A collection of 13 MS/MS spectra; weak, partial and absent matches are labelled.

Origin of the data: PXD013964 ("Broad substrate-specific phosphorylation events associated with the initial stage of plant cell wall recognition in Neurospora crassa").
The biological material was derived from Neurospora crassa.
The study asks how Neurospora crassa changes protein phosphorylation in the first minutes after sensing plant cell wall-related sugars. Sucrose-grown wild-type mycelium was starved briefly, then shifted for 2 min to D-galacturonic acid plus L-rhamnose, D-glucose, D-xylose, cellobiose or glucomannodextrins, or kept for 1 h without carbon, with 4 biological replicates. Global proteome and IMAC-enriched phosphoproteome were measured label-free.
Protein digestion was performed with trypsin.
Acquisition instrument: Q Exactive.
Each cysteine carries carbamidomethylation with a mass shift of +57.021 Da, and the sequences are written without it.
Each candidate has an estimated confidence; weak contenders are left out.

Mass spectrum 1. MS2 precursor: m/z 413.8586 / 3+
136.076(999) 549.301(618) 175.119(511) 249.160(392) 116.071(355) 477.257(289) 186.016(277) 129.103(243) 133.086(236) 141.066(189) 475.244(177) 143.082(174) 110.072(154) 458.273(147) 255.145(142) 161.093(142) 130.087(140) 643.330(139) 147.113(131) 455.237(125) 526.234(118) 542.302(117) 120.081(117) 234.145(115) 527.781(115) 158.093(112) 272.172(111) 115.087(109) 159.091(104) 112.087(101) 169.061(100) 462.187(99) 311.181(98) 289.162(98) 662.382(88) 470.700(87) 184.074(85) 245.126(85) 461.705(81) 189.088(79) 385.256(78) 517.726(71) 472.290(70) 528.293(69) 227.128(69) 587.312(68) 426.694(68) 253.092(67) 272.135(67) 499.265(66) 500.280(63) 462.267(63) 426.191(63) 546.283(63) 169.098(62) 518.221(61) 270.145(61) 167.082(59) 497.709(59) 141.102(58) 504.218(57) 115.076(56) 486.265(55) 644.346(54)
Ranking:
  START(ph)PAWNR - fairly high
Error: -1.4 ppm | Share of listed intensity explained: 23%
Marked peaks: 175.119 -> y1, 289.162 -> y2, 475.244 -> y3, 546.283 -> y4, 643.330 -> y5, 189.088 -> b2, 158.093 -> y1-NH3, 272.135 -> y2-NH3, 477.257 -> y8-H3PO4^2, 517.726 -> y8-NH3^2, 527.781 -> y9-H3PO4^2, 499.265 -> b5-H3PO4, 161.093 -> a2, 112.087 -> imm. R-NH3, 159.091 -> imm. W

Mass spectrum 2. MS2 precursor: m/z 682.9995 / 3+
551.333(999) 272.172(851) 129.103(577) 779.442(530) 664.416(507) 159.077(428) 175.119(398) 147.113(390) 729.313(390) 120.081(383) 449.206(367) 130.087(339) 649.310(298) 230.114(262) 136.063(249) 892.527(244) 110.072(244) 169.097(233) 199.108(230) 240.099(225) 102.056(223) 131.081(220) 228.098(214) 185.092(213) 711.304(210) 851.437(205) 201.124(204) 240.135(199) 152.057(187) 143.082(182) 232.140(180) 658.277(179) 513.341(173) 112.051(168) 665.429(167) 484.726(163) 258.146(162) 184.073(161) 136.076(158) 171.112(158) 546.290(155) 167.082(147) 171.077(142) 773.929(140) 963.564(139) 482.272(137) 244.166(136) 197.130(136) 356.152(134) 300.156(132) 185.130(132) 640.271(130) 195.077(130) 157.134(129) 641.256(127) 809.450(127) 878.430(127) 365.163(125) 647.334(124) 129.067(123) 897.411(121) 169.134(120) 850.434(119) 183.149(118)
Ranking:
  QQETGGGAVSAAIDIPLS(ph)PR - fairly high
Error: -0.8 ppm | Share of listed intensity explained: 42%
Marked peaks: 175.119 -> y1, 272.172 -> y2, 649.310 -> y5, 658.277 -> b7, 729.313 -> b8, 551.333 -> y5-H3PO4, 664.416 -> y6-H3PO4, 779.442 -> y7-H3PO4, 892.527 -> y8-H3PO4, 963.564 -> y9-H3PO4, 240.099 -> b2-NH3, 640.271 -> b7-H2O, 641.256 -> b7-NH3, 711.304 -> b8-H2O, 897.411 -> b10-H2O, 230.114 -> int. SAA, 240.135 -> int. AVS-H2O, 258.146 -> int. AVS, 300.156 -> int. AID, 102.056 -> imm. E

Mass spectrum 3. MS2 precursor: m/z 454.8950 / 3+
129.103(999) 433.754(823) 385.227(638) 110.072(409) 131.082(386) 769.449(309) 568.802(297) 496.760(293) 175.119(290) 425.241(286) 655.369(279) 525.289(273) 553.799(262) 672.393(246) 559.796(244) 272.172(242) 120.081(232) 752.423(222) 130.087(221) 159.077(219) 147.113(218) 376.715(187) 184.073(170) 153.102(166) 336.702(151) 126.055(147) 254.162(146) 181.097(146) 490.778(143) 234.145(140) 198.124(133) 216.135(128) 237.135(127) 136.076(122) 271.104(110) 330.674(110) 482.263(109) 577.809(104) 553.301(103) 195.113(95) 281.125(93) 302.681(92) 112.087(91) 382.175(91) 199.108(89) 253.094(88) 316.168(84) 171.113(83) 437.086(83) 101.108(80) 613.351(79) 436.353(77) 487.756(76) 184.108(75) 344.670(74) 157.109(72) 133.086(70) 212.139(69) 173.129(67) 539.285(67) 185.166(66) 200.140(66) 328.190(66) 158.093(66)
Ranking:
  KSS(ph)NPPPFRPR - high
Error: +1.9 ppm | Share of listed intensity explained: 48%
Marked peaks: 175.119 -> y1, 272.172 -> y2, 672.393 -> y5, 336.702 -> y5^2, 769.449 -> y6, 385.227 -> y6^2, 433.754 -> y7^2, 490.778 -> y8^2, 216.135 -> b2, 157.109 -> y1-H2O, 158.093 -> y1-NH3, 254.162 -> y2-H2O, 655.369 -> y5-NH3, 328.190 -> y5-NH3^2, 752.423 -> y6-NH3, 376.715 -> y6-NH3^2, 425.241 -> y7-NH3^2, 482.263 -> y8-NH3^2, 525.289 -> y9-H3PO4^2, 568.802 -> y10-H3PO4^2, 198.124 -> b2-H2O, 199.108 -> b2-NH3, 101.108 -> a1, 195.113 -> int. PP, 112.087 -> imm. R-NH3, 120.081 -> imm. F

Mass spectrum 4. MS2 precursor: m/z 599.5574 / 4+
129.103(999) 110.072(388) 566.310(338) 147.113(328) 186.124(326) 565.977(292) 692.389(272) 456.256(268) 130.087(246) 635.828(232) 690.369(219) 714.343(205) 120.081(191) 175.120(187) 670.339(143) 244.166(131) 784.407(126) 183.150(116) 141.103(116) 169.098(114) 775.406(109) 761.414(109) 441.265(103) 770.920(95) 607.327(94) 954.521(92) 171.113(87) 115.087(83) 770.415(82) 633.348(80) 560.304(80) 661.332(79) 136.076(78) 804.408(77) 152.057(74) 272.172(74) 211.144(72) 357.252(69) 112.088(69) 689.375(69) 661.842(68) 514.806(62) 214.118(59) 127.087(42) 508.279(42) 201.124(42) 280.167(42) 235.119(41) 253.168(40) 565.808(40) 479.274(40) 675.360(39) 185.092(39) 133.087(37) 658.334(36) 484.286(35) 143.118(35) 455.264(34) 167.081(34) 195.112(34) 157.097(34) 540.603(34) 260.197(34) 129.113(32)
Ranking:
  NVARPPGPPPTT(ph)PTKNPHPSPR - medium
  NVARPPGPPPTTPT(ph)KNPHPSPR - very low
Marked peaks (top candidate): 175.120 -> y1, 272.172 -> y2, 456.256 -> y4, 690.369 -> y6, 804.408 -> y7, 565.808 -> y10^2, 214.118 -> b2, 441.265 -> b4, 692.389 -> b7, 508.279 -> y9-H2O^2, 607.327 -> y11-H3PO4^2, 675.360 -> b7-NH3, 186.124 -> a2, 110.072 -> imm. H, 112.088 -> imm. R-NH3, 129.113 -> imm. R

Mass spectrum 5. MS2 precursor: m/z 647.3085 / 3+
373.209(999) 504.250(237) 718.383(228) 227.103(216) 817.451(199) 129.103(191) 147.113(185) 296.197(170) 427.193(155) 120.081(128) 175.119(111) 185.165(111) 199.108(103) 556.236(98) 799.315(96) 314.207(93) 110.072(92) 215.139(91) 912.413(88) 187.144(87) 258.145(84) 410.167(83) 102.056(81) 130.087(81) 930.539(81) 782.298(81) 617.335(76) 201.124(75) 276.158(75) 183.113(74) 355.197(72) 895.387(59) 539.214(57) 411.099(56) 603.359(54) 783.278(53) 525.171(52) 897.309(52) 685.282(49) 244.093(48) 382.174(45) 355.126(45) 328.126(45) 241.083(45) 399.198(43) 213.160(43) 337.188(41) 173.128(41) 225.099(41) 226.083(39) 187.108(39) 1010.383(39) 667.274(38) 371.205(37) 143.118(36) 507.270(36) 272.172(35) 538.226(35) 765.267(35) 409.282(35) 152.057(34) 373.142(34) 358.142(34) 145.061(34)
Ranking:
  SGS(ph)NVEENILVTLMPEK - fairly high
  S(ph)GSNVEENILVTLMPEK - very low
Error: +1.4 ppm | Share of listed intensity explained: 75%
Marked peaks (top candidate): 147.113 -> y1, 276.158 -> y2, 373.209 -> y3, 187.108 -> y3^2, 504.250 -> y4, 617.335 -> y5, 718.383 -> y6, 817.451 -> y7, 930.539 -> y8, 145.061 -> b2, 525.171 -> b5, 897.309 -> b8, 1010.383 -> b9, 129.103 -> y1-H2O, 130.087 -> y1-NH3, 258.145 -> y2-H2O, 355.197 -> y3-H2O, 328.126 -> b4-H3PO4, 427.193 -> b5-H3PO4, 556.236 -> b6-H3PO4, 685.282 -> b7-H3PO4, 912.413 -> b9-H3PO4, 173.128 -> int. VT-CO, 183.113 -> int. VT-H2O, 185.165 -> int. LV-CO, 187.144 -> int. TL-CO, 199.108 -> int. PE-CO, 201.124 -> int. VT, 213.160 -> int. LV, 215.139 -> int. TL, 226.083 -> int. EN-H2O, 227.103 -> int. PE, 244.093 -> int. EN, 296.197 -> int. LVT-H2O, 314.207 -> int. LVT, 358.142 -> int. MPE, 102.056 -> imm. E

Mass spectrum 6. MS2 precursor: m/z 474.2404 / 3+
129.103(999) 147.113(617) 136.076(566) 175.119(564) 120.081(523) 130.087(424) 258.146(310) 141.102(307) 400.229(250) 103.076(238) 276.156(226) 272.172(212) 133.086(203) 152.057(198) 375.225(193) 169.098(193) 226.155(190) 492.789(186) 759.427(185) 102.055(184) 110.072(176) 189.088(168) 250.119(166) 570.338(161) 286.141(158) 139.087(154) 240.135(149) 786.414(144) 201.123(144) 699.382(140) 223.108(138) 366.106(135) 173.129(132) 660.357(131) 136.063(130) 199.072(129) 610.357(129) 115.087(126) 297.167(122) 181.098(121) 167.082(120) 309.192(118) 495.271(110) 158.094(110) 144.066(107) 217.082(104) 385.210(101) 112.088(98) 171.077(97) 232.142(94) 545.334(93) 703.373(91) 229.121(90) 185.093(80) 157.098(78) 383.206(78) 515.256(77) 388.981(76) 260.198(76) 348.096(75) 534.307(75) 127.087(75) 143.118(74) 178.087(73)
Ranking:
  APST(ph)PKVDAVVEK - fairly high
  APS(ph)TPKVDAVVEK - very low
Error: -1.2 ppm | Share of listed intensity explained: 40%
Marked peaks (top candidate): 147.113 -> y1, 276.156 -> y2, 375.225 -> y3, 545.334 -> y5, 660.357 -> y6, 759.427 -> y7, 492.789 -> y9^2, 169.098 -> b2, 129.103 -> y1-H2O, 130.087 -> y1-NH3, 258.146 -> y2-H2O, 534.307 -> y10-H3PO4^2, 141.102 -> a2, 286.141 -> int. VDA, 348.096 -> int. PST(ph)-H2O, 366.106 -> int. PST(ph), 385.210 -> int. VDAV, 610.357 -> int. PKVDAV, 102.055 -> imm. E

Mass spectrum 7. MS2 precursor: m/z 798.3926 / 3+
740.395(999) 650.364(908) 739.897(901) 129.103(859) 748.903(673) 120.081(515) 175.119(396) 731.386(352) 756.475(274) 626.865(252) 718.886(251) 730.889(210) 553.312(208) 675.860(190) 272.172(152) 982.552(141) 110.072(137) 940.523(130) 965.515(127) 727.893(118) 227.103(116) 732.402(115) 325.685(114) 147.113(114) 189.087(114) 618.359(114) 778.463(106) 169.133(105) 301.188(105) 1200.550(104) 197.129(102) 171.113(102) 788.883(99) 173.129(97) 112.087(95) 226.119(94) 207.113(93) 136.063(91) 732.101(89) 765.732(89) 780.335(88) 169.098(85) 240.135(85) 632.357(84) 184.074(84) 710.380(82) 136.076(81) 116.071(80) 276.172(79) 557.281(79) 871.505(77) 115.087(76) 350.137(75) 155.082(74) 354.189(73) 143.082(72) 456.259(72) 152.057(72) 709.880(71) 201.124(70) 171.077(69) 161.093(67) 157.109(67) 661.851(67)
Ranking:
  RQS(ph)SAAVSASTGDLGFKPPPSPR - low
  RQSS(ph)AAVSASTGDLGFKPPPSPR - very low
  RQSSAAVSAST(ph)GDLGFKPPPSPR - very low
Marked peaks (top candidate): 175.119 -> y1, 272.172 -> y2, 456.259 -> y4, 553.312 -> y5, 650.364 -> y6, 325.685 -> y6^2, 778.463 -> y7, 982.552 -> y9, 780.335 -> b7, 157.109 -> y1-H2O, 632.357 -> y6-H2O, 965.515 -> y9-NH3, 675.860 -> y13-H2O^2, 354.189 -> b3-H3PO4, 1200.550 -> b13-H3PO4, 765.732 -> precursor-H3PO4^3, 112.087 -> imm. R-NH3, 120.081 -> imm. F

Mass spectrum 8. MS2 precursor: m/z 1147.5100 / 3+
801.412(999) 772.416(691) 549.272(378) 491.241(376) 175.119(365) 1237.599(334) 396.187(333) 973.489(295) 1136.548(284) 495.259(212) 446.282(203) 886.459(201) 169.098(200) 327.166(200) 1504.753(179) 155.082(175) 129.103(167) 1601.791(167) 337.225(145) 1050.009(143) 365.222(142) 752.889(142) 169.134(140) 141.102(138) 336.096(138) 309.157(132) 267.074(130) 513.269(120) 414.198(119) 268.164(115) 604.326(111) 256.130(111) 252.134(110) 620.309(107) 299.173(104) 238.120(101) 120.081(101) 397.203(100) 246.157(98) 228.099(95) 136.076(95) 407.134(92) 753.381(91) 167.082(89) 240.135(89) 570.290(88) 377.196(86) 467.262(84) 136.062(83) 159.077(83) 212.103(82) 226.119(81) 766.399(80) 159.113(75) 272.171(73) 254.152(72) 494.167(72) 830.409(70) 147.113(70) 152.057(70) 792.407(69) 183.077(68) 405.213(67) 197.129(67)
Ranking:
  S(ph)VSASVGPVAEGDESADNSPPGLTYSNPAINMAR - fairly high
  SVS(ph)ASVGPVAEGDESADNSPPGLTYSNPAINMAR - very low
Error: -4.6 ppm | Share of listed intensity explained: 69%
Marked peaks (top candidate): 175.119 -> y1, 246.157 -> y2, 377.196 -> y3, 491.241 -> y4, 604.326 -> y5, 772.416 -> y7, 886.459 -> y8, 973.489 -> y9, 1136.548 -> y10, 1237.599 -> y11, 1504.753 -> y14, 752.889 -> y14^2, 1601.791 -> y15, 801.412 -> y15^2, 267.074 -> b2, 792.407 -> y15-H2O^2, 169.098 -> b2-H3PO4, 256.130 -> b3-H3PO4, 336.096 -> b3-H2O, 327.166 -> b4-H3PO4, 407.134 -> b4-H2O, 414.198 -> b5-H3PO4, 494.167 -> b5-H2O, 513.269 -> b6-H3PO4, 570.290 -> b7-H3PO4, 766.399 -> b9-H3PO4, 155.082 -> int. GP, 159.077 -> int. SA, 169.134 -> int. PV-CO, 197.129 -> int. PV, 212.103 -> int. NP, 252.134 -> int. PPG, 254.152 -> int. VGP, 268.164 -> int. PVA, 299.173 -> int. AIN, 396.187 -> int. NSPP, 136.076 -> imm. Y

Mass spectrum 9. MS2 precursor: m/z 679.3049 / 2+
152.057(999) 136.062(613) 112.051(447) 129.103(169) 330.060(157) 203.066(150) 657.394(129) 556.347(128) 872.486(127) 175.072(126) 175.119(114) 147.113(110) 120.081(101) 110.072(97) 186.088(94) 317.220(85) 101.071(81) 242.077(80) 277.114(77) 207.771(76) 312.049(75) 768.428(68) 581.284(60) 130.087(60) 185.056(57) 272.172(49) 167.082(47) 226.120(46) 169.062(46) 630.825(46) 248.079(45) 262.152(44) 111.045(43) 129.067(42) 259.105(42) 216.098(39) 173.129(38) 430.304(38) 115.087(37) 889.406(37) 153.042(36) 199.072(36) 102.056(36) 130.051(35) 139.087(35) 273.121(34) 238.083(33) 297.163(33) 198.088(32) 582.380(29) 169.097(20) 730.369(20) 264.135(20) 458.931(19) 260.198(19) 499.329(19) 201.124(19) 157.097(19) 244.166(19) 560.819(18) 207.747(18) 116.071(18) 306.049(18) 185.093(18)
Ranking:
  DSGQSQTGS(ph)LGLK - fairly high
Error: +2.2 ppm | Share of listed intensity explained: 26%
Marked peaks: 147.113 -> y1, 260.198 -> y2, 317.220 -> y3, 430.304 -> y4, 203.066 -> b2, 129.103 -> y1-H2O, 130.087 -> y1-NH3, 499.329 -> y5-H3PO4, 556.347 -> y6-H3PO4, 657.394 -> y7-H3PO4, 872.486 -> y9-H3PO4, 185.056 -> b2-H2O, 242.077 -> b3-H2O, 175.072 -> a2, 273.121 -> int. SGQ, 101.071 -> imm. Q

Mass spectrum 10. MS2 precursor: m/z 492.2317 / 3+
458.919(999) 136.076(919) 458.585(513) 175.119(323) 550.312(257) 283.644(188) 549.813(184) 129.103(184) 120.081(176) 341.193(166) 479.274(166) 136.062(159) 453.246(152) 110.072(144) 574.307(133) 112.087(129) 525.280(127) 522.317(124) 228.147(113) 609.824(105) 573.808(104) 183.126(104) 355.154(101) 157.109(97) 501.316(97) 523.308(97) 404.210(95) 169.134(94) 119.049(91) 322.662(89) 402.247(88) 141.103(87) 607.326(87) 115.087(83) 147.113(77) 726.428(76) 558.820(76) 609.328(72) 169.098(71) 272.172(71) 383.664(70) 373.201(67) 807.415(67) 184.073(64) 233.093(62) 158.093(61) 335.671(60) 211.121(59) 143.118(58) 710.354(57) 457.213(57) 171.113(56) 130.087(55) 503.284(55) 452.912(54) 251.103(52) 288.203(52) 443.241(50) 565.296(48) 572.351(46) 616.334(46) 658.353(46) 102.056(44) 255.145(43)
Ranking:
  YDFRS(ph)PGAVNLR - high
Error: -2.2 ppm | Share of listed intensity explained: 29%
Marked peaks: 175.119 -> y1, 288.203 -> y2, 402.247 -> y3, 501.316 -> y4, 572.351 -> y5, 726.428 -> y7, 157.109 -> y1-H2O, 158.093 -> y1-NH3, 549.813 -> y10-H3PO4^2, 607.326 -> y11-H3PO4^2, 251.103 -> a2, 112.087 -> imm. R-NH3, 120.081 -> imm. F, 136.076 -> imm. Y

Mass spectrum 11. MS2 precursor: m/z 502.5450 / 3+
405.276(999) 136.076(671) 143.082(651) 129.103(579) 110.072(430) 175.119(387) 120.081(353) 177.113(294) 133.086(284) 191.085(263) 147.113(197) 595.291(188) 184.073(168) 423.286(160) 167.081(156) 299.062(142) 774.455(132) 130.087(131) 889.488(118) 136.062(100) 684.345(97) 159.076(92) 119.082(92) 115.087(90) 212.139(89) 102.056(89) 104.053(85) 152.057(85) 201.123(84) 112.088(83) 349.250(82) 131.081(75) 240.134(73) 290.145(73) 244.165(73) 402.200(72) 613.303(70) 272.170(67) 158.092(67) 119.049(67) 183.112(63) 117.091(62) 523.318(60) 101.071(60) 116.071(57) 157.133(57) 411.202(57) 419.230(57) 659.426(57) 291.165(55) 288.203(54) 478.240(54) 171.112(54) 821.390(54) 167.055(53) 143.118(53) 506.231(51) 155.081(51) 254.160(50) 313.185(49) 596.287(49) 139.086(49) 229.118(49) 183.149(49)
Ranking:
  SMGS(ph)LEHAGHQGSK - low
  S(ph)MGSLEHAGHQGSK - very low
Marked peaks (top candidate): 147.113 -> y1, 291.165 -> y3, 419.230 -> y4, 613.303 -> y6, 684.345 -> y7, 821.390 -> y8, 411.202 -> y8^2, 129.103 -> y1-H2O, 130.087 -> y1-NH3, 402.200 -> y4-NH3, 595.291 -> y6-H2O, 596.287 -> y6-NH3, 191.085 -> a2, 101.071 -> imm. Q, 102.056 -> imm. E, 104.053 -> imm. M, 110.072 -> imm. H

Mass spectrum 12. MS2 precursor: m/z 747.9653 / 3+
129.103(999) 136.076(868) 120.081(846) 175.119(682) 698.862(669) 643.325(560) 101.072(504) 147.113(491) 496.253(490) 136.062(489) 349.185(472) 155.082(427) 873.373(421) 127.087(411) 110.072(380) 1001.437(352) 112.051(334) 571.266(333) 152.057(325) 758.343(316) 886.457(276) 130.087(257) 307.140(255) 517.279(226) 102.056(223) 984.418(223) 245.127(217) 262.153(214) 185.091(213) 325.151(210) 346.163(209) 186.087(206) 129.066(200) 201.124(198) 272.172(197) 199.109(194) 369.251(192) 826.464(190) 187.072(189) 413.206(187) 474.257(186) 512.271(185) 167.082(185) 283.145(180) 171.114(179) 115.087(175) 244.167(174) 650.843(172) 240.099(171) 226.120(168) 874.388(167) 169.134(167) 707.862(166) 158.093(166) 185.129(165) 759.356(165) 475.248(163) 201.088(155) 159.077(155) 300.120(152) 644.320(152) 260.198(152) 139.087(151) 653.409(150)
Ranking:
  GPST(ph)PLS(ph)QQGQQDDFFSSR - low
  GPS(ph)TPLS(ph)QQGQQDDFFSSR - very low
  GPS(ph)T(ph)PLSQQGQQDDFFSSR - very low
Marked peaks (top candidate): 175.119 -> y1, 262.153 -> y2, 349.185 -> y3, 496.253 -> y4, 643.325 -> y5, 758.343 -> y6, 873.373 -> y7, 1001.437 -> y8, 155.082 -> b2, 158.093 -> y1-NH3, 245.127 -> y2-NH3, 984.418 -> y8-NH3, 325.151 -> b4-H3PO4, 127.087 -> a2, 101.072 -> imm. Q, 120.081 -> imm. F

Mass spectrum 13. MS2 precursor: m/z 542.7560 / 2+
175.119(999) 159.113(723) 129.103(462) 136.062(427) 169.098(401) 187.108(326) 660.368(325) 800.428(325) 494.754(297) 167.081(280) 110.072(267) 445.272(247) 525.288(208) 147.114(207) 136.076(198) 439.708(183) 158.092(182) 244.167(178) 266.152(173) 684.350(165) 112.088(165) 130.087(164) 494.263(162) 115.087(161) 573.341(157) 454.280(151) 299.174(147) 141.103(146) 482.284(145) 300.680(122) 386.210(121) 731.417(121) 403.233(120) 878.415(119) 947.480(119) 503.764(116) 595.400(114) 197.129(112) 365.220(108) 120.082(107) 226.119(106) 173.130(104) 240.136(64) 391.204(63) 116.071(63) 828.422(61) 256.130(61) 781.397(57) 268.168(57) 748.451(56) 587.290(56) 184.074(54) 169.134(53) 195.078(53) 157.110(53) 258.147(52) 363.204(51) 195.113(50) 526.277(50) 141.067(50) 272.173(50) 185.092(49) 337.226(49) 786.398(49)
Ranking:
  SVS(ph)ASGLIDR - fairly high
Error: +1.2 ppm | Share of listed intensity explained: 39%
Marked peaks: 175.119 -> y1, 403.233 -> y3, 573.341 -> y5, 660.368 -> y6, 731.417 -> y7, 187.108 -> b2, 157.110 -> y1-H2O, 158.092 -> y1-NH3, 386.210 -> y3-NH3, 800.428 -> y8-H3PO4, 169.098 -> b2-H2O, 256.130 -> b3-H3PO4, 159.113 -> a2, 240.136 -> int. SGL-H2O, 258.147 -> int. SGL, 112.088 -> imm. R-NH3